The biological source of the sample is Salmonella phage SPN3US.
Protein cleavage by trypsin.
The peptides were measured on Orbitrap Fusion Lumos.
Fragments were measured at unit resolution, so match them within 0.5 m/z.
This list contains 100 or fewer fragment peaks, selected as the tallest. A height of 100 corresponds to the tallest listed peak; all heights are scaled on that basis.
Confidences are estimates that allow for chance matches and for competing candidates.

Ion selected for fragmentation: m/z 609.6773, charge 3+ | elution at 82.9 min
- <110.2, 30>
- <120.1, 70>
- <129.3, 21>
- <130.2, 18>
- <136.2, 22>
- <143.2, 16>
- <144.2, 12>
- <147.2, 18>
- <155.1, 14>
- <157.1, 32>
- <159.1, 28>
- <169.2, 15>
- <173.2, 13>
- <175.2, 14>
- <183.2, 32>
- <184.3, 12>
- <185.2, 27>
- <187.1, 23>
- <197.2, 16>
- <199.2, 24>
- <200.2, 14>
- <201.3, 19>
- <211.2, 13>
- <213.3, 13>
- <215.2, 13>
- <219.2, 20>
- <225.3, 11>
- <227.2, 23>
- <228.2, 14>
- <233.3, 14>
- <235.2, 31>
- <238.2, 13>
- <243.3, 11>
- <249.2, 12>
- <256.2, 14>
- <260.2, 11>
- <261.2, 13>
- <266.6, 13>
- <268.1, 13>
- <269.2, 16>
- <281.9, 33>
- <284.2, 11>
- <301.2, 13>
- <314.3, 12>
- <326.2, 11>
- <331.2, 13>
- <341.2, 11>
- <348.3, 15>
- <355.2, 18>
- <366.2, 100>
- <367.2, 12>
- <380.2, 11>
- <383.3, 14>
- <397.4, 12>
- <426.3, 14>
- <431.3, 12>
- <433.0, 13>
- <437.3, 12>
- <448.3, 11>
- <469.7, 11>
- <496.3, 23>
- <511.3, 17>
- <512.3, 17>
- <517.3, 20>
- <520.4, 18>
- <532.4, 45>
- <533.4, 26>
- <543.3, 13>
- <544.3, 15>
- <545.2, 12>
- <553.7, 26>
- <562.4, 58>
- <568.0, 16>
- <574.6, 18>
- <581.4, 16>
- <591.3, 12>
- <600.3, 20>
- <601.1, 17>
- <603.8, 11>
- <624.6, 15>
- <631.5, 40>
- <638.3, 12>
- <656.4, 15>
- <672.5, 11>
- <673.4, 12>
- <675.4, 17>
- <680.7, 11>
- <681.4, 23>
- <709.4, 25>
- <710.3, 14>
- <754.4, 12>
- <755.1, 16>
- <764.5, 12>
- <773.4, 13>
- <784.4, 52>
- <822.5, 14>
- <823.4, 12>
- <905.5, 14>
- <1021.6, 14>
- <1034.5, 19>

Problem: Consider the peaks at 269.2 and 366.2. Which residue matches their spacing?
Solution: For a gap of 97.0, the match is proline (P), with residue mass 97.1.

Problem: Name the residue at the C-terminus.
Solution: It is leucine or isoleucine (L/I).

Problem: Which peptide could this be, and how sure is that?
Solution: IEHYLQPGTLLPVPHL
Match probability: 0.99

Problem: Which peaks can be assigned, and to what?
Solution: 366.2 -> y3+ | 562.4 -> y5+ | 784.4 -> b6+ | 281.9 -> y5++ | 110.2 -> imm(H) | 136.2 -> imm(Y) | 520.4 -> b9++ | 675.4 -> y6+ | 269.2 -> y2+ | 656.4 -> b5+ | 543.3 -> b4+ | 215.2 -> a2+ | 367.2 -> y3+ iso1 | 638.3 -> b5-H2O+ | 469.7 -> b8++ | 603.8 -> precursor-H2O+++ | 243.3 -> b2+ | 380.2 -> b3+

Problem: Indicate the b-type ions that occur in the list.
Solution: b2, b3, b4, b5, b6, b8 and b9.

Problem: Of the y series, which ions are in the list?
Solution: y2, y3, y5 and y6.

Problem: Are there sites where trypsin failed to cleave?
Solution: Count: 0.

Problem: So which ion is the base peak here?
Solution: The ion y3+ gives the peak at m/z 366.2; it corresponds to the last 3 residues (PHL), charge 1+.